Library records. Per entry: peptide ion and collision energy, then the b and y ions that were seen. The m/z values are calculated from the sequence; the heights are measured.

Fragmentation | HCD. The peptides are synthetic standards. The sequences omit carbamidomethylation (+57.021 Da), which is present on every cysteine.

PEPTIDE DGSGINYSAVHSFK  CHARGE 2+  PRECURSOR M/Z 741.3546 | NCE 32
147.113 10 y1
173.056 8 b2
260.088 9 b3
294.181 9 y2
317.109 34 b4
381.213 25 y3
430.193 11 b5
469.740 2 y8^2+
518.272 42 y4
526.762 6 y9^2+
544.236 4 b6
583.304 4 y10^2+
611.814 8 y11^2+
617.341 14 y5
655.330 4 y12^2+
683.841 4 y13^2+
688.378 19 y6
707.299 5 b7
775.410 57 y7
938.473 48 y8
1052.516 100 y9
1101.496 4 b11
1165.600 9 y10
1188.528 2 b12
1222.621 8 y11

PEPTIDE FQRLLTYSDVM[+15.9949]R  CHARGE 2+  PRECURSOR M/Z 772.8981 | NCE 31
175.119 28 y1
276.134 13 b2
421.223 52 y3
432.235 17 b3
545.319 5 b4
562.790 7 b9^2+
658.404 7 b5
786.345 5 y6
887.393 9 y7
922.515 6 b7
1000.477 10 y8
1113.561 10 y9
1124.573 100 b9
1223.642 11 b10

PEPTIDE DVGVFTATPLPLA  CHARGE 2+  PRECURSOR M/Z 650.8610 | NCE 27
203.139 8 y2
215.103 10 b2
272.124 26 b3
300.192 100 y3
371.193 19 b4
510.329 19 y5
518.261 7 b5
611.376 10 y6
619.309 35 b6
690.346 7 b7
783.461 2 y8
791.393 15 b8
888.446 4 b9
930.529 8 y9
1001.530 22 b10

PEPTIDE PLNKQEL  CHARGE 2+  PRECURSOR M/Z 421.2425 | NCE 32
132.102 100 y1
211.144 58 b2
227.145 2 b4^2+
261.145 4 y2
291.174 11 b5^2+
316.174 2 y5^2+
325.187 53 b3
355.695 29 b6^2+
389.203 21 y3
453.282 27 b4
517.298 44 y4
581.341 65 b5
631.341 59 y5
710.383 40 b6
744.425 34 y6

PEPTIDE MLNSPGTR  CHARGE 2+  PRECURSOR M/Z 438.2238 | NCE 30
175.119 3 y1
215.624 2 y4^2+
245.132 15 b2
259.140 1 y5^2+
333.188 3 y3
359.175 4 b3
430.241 29 y4
446.207 1 b4
517.273 23 y5
631.316 100 y6
744.400 24 y7

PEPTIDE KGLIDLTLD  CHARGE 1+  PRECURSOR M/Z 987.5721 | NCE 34
134.045 3 y1
186.124 9 b2
247.129 8 y2
299.208 33 b3
412.292 80 b4
527.319 100 b5
640.403 51 b6
741.451 51 b7
854.535 33 b8

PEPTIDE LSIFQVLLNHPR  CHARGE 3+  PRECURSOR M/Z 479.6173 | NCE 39
201.123 60 b2
272.172 18 y2
562.322 14 y9^2+
636.358 87 y5
688.403 8 b6
749.442 100 y6
848.510 94 y7
976.569 42 y8
1123.637 27 y9